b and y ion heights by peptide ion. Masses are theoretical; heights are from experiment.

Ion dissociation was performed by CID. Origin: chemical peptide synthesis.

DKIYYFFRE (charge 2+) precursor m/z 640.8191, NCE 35
244.129:110 = b2+;
260.642:10 = b4++;
304.162:30 = y2+;
357.213:210 = b3+;
451.230:80 = y3+;
519.258:10 = y7++;
520.277:140 = b4+;
567.293:220 = b8++;
583.306:320 = y8++;
598.298:210 = y4+;
683.340:80 = b5+;
761.362:410 = y5+;
830.408:40 = b6+;
924.425:999 = y6+;
977.477:20 = b7+;
1037.509:480 = y7+;
1133.578:40 = b8+

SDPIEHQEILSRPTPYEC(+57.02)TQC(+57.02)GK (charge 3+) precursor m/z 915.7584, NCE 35
340.156:11 = b6++;
542.246:22 = b5+;
679.305:22 = b6+;
703.357:22 = b12++;
748.835:34 = y12++;
751.884:11 = b13++;
753.302:22 = y6+;
792.351:67 = y13++;
802.407:22 = b14++;
807.363:22 = b7+;
848.893:999 = y14++;
850.934:22 = b15++;
905.435:45 = y15++;
936.406:22 = b8+;
969.956:90 = y16++;
996.987:22 = b17++;
1033.985:101 = y17++;
1049.490:22 = b9+;
1102.515:213 = y18++;
1142.460:22 = y9+;
1162.574:22 = b10+;
1167.036:146 = y19++;
1191.555:22 = b20++;
1223.578:11 = y20++;
1272.104:34 = y21++;
1300.081:11 = b22++;
1340.561:34 = y11+

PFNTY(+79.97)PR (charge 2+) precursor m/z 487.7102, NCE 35
175.119:30 = y1+;
245.128:290 = b2+;
272.172:250 = y2+;
359.171:210 = b3+;
365.650:10 = y5++;
439.184:80 = y6++;
515.201:120 = y3+;
616.249:350 = y4+;
703.249:90 = b5+;
730.292:999 = y5+;
877.360:230 = y6+

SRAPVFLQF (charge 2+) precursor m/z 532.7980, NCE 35
166.086:60 = y1+;
244.140:20 = b2+;
294.145:120 = y2+;
315.178:20 = b3+;
386.229:410 = b7++;
407.229:70 = y3+;
450.259:999 = b8++;
511.299:160 = b5+;
554.297:60 = y4+;
658.367:230 = b6+;
750.419:20 = y6+;
771.451:280 = b7+;
821.456:30 = y7+;
899.510:200 = b8+

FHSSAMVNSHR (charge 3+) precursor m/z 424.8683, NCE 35
156.593:12 = y2++;
175.119:59 = y1+;
200.109:24 = y3++;
257.130:190 = y4++;
285.135:535 = b2+;
306.664:190 = y5++;
312.178:71 = y2+;
331.142:36 = b6++;
372.167:107 = b3+;
380.676:71 = b7++;
399.210:285 = y3+;
407.703:190 = y7++;
451.219:95 = y8++;
481.213:24 = b9++;
494.735:999 = y9++;
513.253:833 = y4+;
530.236:119 = b5+;
549.743:48 = b10++;
563.265:83 = y10++;
612.321:166 = y5+;
661.276:452 = b6+;
743.362:36 = y6+;
760.345:83 = b7+;
814.399:12 = y7+;
874.388:12 = b8+

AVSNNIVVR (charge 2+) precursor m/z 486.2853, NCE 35
171.113:200 = b2+;
175.119:150 = y1+;
258.145:40 = b3+;
274.187:170 = y2+;
372.188:20 = b4+;
373.256:280 = y3+;
401.233:509 = y7++;
450.767:60 = y8++;
599.315:100 = b6+;
600.383:90 = y5+;
698.383:90 = b7+;
714.426:80 = y6+;
797.452:100 = b8+;
801.458:999 = y7+

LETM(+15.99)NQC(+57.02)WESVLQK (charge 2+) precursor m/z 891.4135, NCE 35
275.171:40 = y2+;
344.182:20 = b3+;
388.255:290 = y3+;
487.324:80 = y4+;
491.217:60 = b4+;
574.356:320 = y5+;
589.287:30 = y9++;
605.260:60 = b5+;
646.309:10 = y10++;
703.398:150 = y6+;
719.826:70 = y11++;
733.319:80 = b6+;
770.350:999 = y12++;
834.871:30 = y13++;
1049.508:360 = y8+;
1079.428:50 = b8+;
1177.567:140 = y9+;
1208.471:110 = b9+;
1291.610:170 = y10+;
1295.503:40 = b10+;
1394.572:150 = b11+;
1438.645:30 = y11+;
1507.656:80 = b12+;
1539.693:40 = y12+;
1635.714:70 = b13+

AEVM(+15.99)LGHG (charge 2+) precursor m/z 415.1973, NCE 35
201.087:539 = b2+;
213.098:30 = y2+;
265.623:50 = y5++;
270.120:140 = y3+;
300.155:130 = b3+;
315.157:649 = y6++;
377.681:90 = b7++;
379.679:50 = y7++;
383.204:350 = y4+;
447.191:80 = b4+;
530.239:450 = y5+;
560.275:90 = b5+;
617.296:20 = b6+;
629.308:999 = y6+;
758.350:20 = y7+

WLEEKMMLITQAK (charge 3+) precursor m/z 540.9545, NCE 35
218.150:20 = y2+;
280.674:50 = y5++;
300.171:140 = b2+;
337.216:50 = y6++;
346.208:50 = y3+;
402.736:30 = y7++;
409.199:20 = b6++;
429.213:30 = b3+;
447.256:290 = y4+;
468.256:30 = y8++;
474.720:110 = b7++;
531.262:330 = b8++;
532.304:110 = y9++;
558.256:30 = b4+;
560.340:460 = y5+;
587.804:110 = b9++;
596.825:150 = y10++;
638.327:50 = b10++;
661.346:999 = y11++;
673.424:200 = y6+;
686.351:40 = b5+;
702.357:20 = b11++;
717.888:340 = y12++;
804.465:60 = y7+;
817.391:50 = b6+;
935.505:20 = y8+;
948.432:40 = b7+;
1061.516:50 = b8+